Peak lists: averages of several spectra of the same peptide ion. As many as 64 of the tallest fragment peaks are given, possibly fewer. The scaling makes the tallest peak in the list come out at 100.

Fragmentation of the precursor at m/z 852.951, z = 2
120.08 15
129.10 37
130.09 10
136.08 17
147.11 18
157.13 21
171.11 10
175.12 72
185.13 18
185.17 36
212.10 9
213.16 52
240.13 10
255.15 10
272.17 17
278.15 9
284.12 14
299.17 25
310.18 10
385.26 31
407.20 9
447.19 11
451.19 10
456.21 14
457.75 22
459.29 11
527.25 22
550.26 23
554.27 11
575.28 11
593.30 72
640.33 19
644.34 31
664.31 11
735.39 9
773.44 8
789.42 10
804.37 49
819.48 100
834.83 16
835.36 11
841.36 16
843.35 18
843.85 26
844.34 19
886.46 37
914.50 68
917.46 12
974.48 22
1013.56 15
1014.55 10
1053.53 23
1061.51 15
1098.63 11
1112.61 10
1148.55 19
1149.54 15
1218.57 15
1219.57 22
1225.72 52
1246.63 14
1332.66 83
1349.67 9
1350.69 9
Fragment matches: 129.10 is y1-H2O | 130.09 is y1-NH3 | 136.08 is immonium Y | 147.11 is y1 | 284.12 is internal PGE | 310.18 is y2 | 447.19 is internal PGEY | 554.27 is y10-NH3^2 | 575.28 is y5-H2O | 593.30 is y5 | 1053.53 is y9 | 1112.61 is b11 | 1332.66 is y13-NH3 | 1349.67 is y13 | 1350.69 is y13 isotope
Candidates, best first:
#1 KINPAGAPTYVPGEYK [90%]
Formula: C79H121N19O23
Monoisotopic mass: 1703.8883 Da
Intensity explained: 24%
Cleavages seen: 5 of 15
Source protein: Trigger factor (tig, P0A850)
Species: Escherichia coli

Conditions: Species: Escherichia coli. Fragmentation = HCD.